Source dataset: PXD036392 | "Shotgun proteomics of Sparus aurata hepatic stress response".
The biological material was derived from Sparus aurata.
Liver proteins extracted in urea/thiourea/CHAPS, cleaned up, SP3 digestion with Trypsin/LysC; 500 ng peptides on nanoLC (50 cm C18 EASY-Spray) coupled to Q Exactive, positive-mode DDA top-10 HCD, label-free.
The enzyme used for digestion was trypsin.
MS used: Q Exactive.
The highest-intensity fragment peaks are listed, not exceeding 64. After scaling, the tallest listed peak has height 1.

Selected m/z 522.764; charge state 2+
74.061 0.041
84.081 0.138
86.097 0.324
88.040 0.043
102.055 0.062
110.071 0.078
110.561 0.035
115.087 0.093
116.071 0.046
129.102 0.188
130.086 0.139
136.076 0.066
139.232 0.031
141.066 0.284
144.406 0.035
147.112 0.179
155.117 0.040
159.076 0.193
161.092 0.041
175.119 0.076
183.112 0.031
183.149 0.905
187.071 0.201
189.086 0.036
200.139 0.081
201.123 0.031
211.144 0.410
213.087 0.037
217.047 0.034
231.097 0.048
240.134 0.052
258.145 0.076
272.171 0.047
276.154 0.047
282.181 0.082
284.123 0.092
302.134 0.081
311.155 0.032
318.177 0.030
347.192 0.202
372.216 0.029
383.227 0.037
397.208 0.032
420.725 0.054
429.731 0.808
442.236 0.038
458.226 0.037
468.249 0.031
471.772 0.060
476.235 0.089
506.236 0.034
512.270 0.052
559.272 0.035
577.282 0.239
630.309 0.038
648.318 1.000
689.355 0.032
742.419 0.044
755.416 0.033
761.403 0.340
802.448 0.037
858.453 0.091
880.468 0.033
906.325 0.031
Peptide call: ADPLATEAEK, 99%
Modifications: none
Share of listed intensity explained: 80%
Cleavages seen: 8 of 9
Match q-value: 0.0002
Protein: Aldehyde dehydrogenase 1 family member L1 (ALDH1L1, A0A671UEE5)
Protein positions: 59-68
Protein's organism: Sparus aurata
Precursor neutral mass: 1043.513 Da
Order taken from the database: A1-D2
Labelled peaks:
74.061 → imm. T
84.081 → imm. K-17
86.097 → imm. L/I
88.040 → imm. D
102.055 → imm. E
129.102 → y1-18
130.086 → y1-17
147.112 → y1
159.076 → a2
183.149 → int PL-28
187.071 → b2
211.144 → int PL
213.087 → int DP
231.097 → int TE
258.145 → y2-18
276.154 → y2
282.181 → int PLA
284.123 → b3
302.134 → int ATE
347.192 → y3
383.227 → int PLAT
397.208 → b4
420.725 → y8-18^2+
429.731 → y8^2+
458.226 → y4-18
468.249 → b5
476.235 → y4
512.270 → int PLATE
559.272 → y5-18
577.282 → y5
630.309 → y6-18
648.318 → y6
761.403 → y7
858.453 → y8